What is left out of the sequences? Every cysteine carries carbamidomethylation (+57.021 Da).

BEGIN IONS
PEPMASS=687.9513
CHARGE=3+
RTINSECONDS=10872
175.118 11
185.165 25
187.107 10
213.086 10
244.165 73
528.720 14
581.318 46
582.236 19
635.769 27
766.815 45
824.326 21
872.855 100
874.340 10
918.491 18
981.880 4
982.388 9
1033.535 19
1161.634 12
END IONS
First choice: VSMPDFDVDFCMDGRDR - high, 99%
Modifications: only the fixed ones
Molecular formula: C85H128N24O30S3
Theoretical neutral mass: 2060.8390 Da
Mass error: -3.4 ppm
Share of listed intensity explained: 54%
Bond coverage: 7 of 16
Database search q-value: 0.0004
From protein: DNA polymerase III subunit alpha (dnaEA, Q88MG5)
Protein positions: 399-415
Species: Pseudomonas putida
Neutral mass: 2060.832 Da
Residues the ladder does not order: V1-S2, F6-D7, V8-D9, F10-D16
Peak labels: y1 = 175.12, y8++ = 528.72, y10++ = 635.77, y12++ = 766.82, y13++ = 824.33, y14++ = 872.86, y14+++ = 582.24, b2 = 187.11, internal PD = 213.09

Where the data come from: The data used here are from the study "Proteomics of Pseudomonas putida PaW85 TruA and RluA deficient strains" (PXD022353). Organism of origin: Pseudomonas putida KT2440. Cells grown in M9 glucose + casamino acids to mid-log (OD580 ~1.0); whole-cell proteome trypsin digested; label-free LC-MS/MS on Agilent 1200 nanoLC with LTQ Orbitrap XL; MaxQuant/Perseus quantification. The sample: strain: PaW85 (KT2440 isogenic); material: whole cells; genotype: wild type; medium: M9 glucose + casamino acids; time: mid-log phase. The proteins had been digested by trypsin. What were the spectra measured on? LTQ Orbitrap XL.